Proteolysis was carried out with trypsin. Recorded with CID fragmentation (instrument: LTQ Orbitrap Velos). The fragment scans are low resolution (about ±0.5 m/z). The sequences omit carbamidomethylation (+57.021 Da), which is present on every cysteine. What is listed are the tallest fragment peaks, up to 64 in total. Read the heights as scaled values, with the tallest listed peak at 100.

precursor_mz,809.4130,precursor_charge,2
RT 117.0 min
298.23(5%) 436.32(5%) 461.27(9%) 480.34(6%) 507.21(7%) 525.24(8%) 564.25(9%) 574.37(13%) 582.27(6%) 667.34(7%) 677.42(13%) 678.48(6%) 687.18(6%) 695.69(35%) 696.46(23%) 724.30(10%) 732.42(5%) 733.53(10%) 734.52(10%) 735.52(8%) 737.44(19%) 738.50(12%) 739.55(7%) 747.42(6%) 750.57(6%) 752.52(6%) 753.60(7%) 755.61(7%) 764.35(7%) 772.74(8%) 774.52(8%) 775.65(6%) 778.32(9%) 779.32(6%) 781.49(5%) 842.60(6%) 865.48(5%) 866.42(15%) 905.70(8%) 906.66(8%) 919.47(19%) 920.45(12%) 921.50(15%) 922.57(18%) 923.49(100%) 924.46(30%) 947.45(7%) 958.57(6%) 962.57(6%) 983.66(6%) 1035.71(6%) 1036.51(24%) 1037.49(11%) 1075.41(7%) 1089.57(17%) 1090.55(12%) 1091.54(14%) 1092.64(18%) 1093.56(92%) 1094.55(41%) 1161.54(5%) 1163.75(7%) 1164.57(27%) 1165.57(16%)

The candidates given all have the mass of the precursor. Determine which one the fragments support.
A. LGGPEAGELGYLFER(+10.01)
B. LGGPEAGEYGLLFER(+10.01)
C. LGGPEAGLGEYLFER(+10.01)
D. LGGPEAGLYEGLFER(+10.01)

Candidate C, LGGPEAGLGEYLFER(+10.01). Matched b and y fragment ions: 11 for A, 11 for B, 13 for C and 11 for D.

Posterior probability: 99%
Annotation:
461.27,y3
574.37,y4
737.44,y5
866.42,y6
923.49,y7
1036.51,y8
1093.56,y9
1164.57,y10
695.69,y12^2
525.24,b6
582.27,b7
752.52,b9
436.32,b5-H2O
507.21,b6-H2O
564.25,b7-H2O
677.42,b8-H2O
678.48,b8-H2O M+1
738.50,y5 M+1
924.46,y7 M+1
1037.49,y8 M+1
1094.55,y9 M+1
1165.57,y10 M+1